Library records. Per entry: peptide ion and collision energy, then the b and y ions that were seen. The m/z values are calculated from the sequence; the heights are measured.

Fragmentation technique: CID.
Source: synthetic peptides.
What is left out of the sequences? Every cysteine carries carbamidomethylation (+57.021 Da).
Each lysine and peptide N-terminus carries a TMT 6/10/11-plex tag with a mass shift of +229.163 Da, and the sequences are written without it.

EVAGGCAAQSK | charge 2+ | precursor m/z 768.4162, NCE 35
peak(359.213, 819) (b1)
peak(367.224, 10) (y5^2)
peak(376.276, 380) (y1)
peak(447.239, 40) (y6^2)
peak(458.281, 709) (b2)
peak(463.308, 480) (y2)
peak(475.750, 60) (y7^2)
peak(504.261, 70) (y8^2)
peak(529.318, 599) (b3)
peak(539.779, 50) (y9^2)
peak(586.340, 260) (b4)
peak(589.313, 60) (y10^2)
peak(591.366, 400) (y3)
peak(643.361, 290) (b5)
peak(662.403, 470) (y4)
peak(733.441, 519) (y5)
peak(803.392, 340) (b6)
peak(874.429, 370) (b7)
peak(893.471, 190) (y6)
peak(945.466, 340) (b8)
peak(950.493, 350) (y7)
peak(1007.514, 989) (y8)
peak(1073.525, 400) (b9)
peak(1078.551, 999) (y9)
peak(1160.557, 200) (b10)
peak(1177.620, 569) (y10)

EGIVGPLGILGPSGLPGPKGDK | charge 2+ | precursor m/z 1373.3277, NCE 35
peak(416.234, 40) (b2)
peak(529.318, 110) (b3)
peak(548.324, 40) (y3)
peak(628.387, 210) (b4)
peak(685.408, 90) (b5)
peak(782.461, 40) (b6)
peak(784.464, 40) (y12^2)
peak(841.006, 50) (y13^2)
peak(895.545, 140) (b7)
peak(926.059, 40) (y15^2)
peak(952.567, 190) (b8)
peak(1002.635, 110) (y5)
peak(1031.127, 40) (y17^2)
peak(1059.656, 210) (y6)
peak(1065.651, 330) (b9)
peak(1099.669, 60) (b19^2)
peak(1109.172, 70) (y19^2)
peak(1128.180, 30) (b20^2)
peak(1156.709, 999) (y7)
peak(1165.714, 30) (y20^2)
peak(1178.735, 400) (b10)
peak(1185.693, 270) (b21^2)
peak(1194.225, 140) (y21^2)
peak(1235.756, 270) (b11)
peak(1269.793, 70) (y8)
peak(1326.815, 140) (y9)
peak(1332.809, 60) (b12)
peak(1413.847, 50) (y10)
peak(1419.841, 50) (b13)
peak(1476.862, 100) (b14)
peak(1510.899, 270) (y11)
peak(1567.921, 549) (y12)
peak(1589.946, 609) (b15)
peak(1681.005, 310) (y13)
peak(1686.999, 20) (b16)
peak(1744.021, 80) (b17)
peak(1794.089, 40) (y14)
peak(1851.110, 180) (y15)

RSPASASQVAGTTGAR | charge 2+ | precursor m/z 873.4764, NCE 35
peak(303.178, 45) (y3)
peak(386.271, 253) (b1)
peak(404.225, 104) (y4)
peak(473.303, 149) (b2)
peak(474.249, 30) (y10^2)
peak(505.273, 15) (y5)
peak(507.780, 75) (b8^2)
peak(553.283, 30) (y12^2)
peak(557.314, 134) (b9^2)
peak(562.294, 104) (y6)
peak(592.833, 149) (b10^2)
peak(621.344, 104) (b11^2)
peak(633.331, 149) (y7)
peak(641.393, 89) (b4)
peak(671.867, 89) (b12^2)
peak(680.844, 30) (y15^2)
peak(722.391, 89) (b13^2)
peak(728.425, 60) (b5)
peak(732.400, 149) (y8)
peak(750.902, 268) (b14^2)
peak(786.421, 462) (b15^2)
peak(799.462, 104) (b6)
peak(860.458, 45) (y9)
peak(886.494, 45) (b7)
peak(947.490, 134) (y10)
peak(1014.553, 149) (b8)
peak(1018.528, 134) (y11)
peak(1105.560, 134) (y12)
peak(1113.621, 149) (b9)
peak(1176.597, 75) (y13)
peak(1184.658, 194) (b10)
peak(1241.680, 60) (b11)
peak(1273.650, 999) (y14)
peak(1342.728, 268) (b12)
peak(1360.682, 865) (y15)
peak(1443.775, 45) (b13)
peak(1500.797, 75) (b14)
peak(1571.834, 328) (b15)

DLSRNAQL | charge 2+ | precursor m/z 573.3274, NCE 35
peak(345.197, 579) (b1)
peak(351.211, 210) (b4^2)
peak(408.232, 315) (b5^2)
peak(443.751, 263) (b6^2)
peak(458.281, 210) (b2)
peak(507.780, 999) (b7^2)
peak(545.313, 263) (b3)
peak(688.374, 158) (y6)
peak(701.414, 53) (b4)
peak(801.458, 631) (y7)

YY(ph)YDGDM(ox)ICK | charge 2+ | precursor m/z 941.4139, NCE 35
peak(376.276, 150) (y1)
peak(393.234, 70) (b1)
peak(536.306, 160) (y2)
peak(636.263, 70) (b2)
peak(649.390, 60) (y3)
peak(796.426, 330) (y4)
peak(799.327, 50) (b3)
peak(911.453, 230) (y5)
peak(914.353, 999) (b4)
peak(968.474, 470) (y6)
peak(971.375, 30) (b5)
peak(1083.501, 40) (y7)
peak(1086.402, 679) (b6)
peak(1233.437, 50) (b7)
peak(1246.565, 40) (y8)
peak(1346.521, 80) (b8)
peak(1489.594, 50) (y9)
peak(1506.552, 90) (b9)

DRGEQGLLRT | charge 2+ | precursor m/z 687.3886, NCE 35
peak(276.167, 10) (y2)
peak(345.197, 160) (b1)
peak(389.251, 10) (y3)
peak(437.243, 10) (y8^2)
peak(493.267, 70) (b7^2)
peak(501.298, 130) (b2)
peak(502.335, 90) (y4)
peak(515.294, 619) (y9^2)
peak(549.809, 80) (b8^2)
peak(558.320, 80) (b3)
peak(559.356, 50) (y5)
peak(627.859, 999) (b9^2)
peak(815.421, 30) (b5)
peak(816.457, 30) (y7)
peak(872.442, 20) (b6)
peak(873.479, 130) (y8)
peak(985.526, 30) (b7)
peak(1029.580, 60) (y9)
peak(1098.610, 50) (b8)

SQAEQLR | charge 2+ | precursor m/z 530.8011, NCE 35
peak(175.119, 430) (y1)
peak(273.156, 30) (y4^2)
peak(288.203, 80) (y2)
peak(317.202, 160) (b1)
peak(372.704, 30) (y6^2)
peak(416.262, 769) (y3)
peak(445.261, 260) (b2)
peak(516.298, 490) (b3)
peak(545.304, 70) (y4)
peak(616.341, 230) (y5)
peak(645.341, 999) (b4)
peak(744.400, 260) (y6)
peak(773.399, 929) (b5)
peak(886.483, 759) (b6)

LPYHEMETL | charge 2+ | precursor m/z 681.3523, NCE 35
peak(233.150, 20) (y2)
peak(343.254, 50) (b1)
peak(362.192, 20) (y3)
peak(370.718, 60) (b4^2)
peak(435.240, 360) (b5^2)
peak(493.233, 30) (y4)
peak(500.760, 220) (b6^2)
peak(565.281, 999) (b7^2)
peak(603.370, 90) (b3)
peak(615.805, 480) (b8^2)
peak(622.275, 20) (y5)
peak(740.429, 110) (b4)
peak(759.334, 30) (y6)
peak(869.472, 120) (b5)
peak(1000.512, 50) (b6)
peak(1019.450, 40) (y8)
peak(1129.555, 20) (b7)

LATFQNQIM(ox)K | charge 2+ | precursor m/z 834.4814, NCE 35
peak(343.254, 999) (b1)
peak(376.276, 500) (y1)
peak(414.291, 999) (b2)
peak(515.339, 999) (b3)
peak(662.407, 500) (b4)
peak(790.466, 999) (b5)
peak(1032.568, 999) (b7)
peak(1145.652, 999) (b8)
peak(1325.708, 500) (y9)